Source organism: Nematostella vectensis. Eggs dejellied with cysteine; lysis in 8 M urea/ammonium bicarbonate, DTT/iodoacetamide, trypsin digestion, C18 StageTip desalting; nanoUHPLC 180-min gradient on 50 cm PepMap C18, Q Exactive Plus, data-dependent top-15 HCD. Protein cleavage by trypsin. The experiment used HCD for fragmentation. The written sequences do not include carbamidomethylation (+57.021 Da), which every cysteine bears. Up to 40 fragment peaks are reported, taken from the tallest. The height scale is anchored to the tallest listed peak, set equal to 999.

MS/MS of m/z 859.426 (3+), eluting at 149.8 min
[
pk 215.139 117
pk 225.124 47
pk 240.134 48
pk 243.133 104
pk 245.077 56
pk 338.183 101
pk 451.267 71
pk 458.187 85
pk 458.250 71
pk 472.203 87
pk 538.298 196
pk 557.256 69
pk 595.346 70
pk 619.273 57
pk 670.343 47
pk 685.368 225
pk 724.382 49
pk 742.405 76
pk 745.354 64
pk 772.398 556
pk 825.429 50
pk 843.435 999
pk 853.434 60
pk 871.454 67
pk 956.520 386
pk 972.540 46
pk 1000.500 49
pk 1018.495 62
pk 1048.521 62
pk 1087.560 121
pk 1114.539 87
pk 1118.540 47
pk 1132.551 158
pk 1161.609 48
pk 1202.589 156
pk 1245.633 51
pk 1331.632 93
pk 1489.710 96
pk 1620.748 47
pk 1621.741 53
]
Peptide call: ELEKIEEFGGLEDMIASFSLYR
Reliability: confident, 99%
Not ruled out: none
Bond coverage: 13 of 21; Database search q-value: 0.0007; From protein: C2 domain-containing protein (NEMVEDRAFT_v1g98802, A7RZG6); Position in protein: 1284-1305; Peptide ends: one end was not made by the enzyme
Fragment matches: 215.139 -> a2 | 225.124 -> b2-H2O | 243.133 -> b2 | 245.077 -> internal-ED | 338.183 -> y2 | 451.267 -> y3 | 538.298 -> y4 | 595.346 -> b5-H2O | 685.368 -> y5 | 724.382 -> b6-H2O | 742.405 -> b6 | 745.354 -> b13++ | 772.398 -> y6 | 825.429 -> y7-H2O | 843.435 -> y7 | 956.520 -> y8 | 1000.500 -> b8-H2O | 1087.560 -> y9 | 1114.539 -> b10-H2O | 1132.551 -> b10 | 1202.589 -> y10 | 1245.633 -> b11 | 1331.632 -> y11 | 1489.710 -> b13 | 1620.748 -> b14 | 1621.741 -> b14 M+1